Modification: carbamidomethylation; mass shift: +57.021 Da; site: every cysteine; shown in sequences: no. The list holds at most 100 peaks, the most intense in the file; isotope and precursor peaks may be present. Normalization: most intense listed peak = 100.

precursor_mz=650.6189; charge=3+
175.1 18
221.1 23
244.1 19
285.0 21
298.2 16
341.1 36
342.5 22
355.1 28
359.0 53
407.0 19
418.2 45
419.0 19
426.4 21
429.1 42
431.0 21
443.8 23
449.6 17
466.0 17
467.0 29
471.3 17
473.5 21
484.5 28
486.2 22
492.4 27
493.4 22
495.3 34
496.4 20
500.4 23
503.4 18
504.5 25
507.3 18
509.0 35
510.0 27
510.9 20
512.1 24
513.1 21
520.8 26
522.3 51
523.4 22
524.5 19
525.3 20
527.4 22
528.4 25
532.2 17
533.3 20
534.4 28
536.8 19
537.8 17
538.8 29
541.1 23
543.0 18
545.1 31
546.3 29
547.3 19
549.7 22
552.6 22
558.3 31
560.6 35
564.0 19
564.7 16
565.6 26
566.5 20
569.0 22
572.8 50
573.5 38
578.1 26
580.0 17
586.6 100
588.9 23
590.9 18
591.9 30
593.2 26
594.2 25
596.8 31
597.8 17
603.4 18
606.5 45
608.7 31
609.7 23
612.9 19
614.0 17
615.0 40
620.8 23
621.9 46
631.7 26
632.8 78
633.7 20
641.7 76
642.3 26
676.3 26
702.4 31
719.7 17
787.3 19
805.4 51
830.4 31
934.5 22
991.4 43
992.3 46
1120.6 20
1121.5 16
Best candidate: RKGSGSEQEGEEEEGGER (99%)
Modified residues: none | Chemical formula: C74H120N26O36 | Calculated mass: 1948.8359 Da | Precursor mass error: -0.5 ppm | Share of listed intensity explained: 16% | Bond coverage: 9 of 17 | Protein match: RNA polymerase-associated protein CTR9 homolog (Ctr9, Q62018) | Precursor neutral mass: 1948.835 Da
Annotation: 175.1 = y1, 418.2 = y4, 429.1 = b4, 486.2 = b5, 509.0 = b10^2+, 560.6 = y10^2+, 676.3 = y6, 702.4 = b7 or b13^2+, 805.4 = y7, 830.4 = b8, 934.5 = y8, 991.4 = y9, 1120.6 = y10, 1121.5 = y10 isotope

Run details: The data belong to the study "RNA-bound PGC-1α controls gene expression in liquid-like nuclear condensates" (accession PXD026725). The specimen is from Mus musculus. The peptides result from digestion with trypsin. Fragment masses are of low resolution, good to about 0.5 m/z.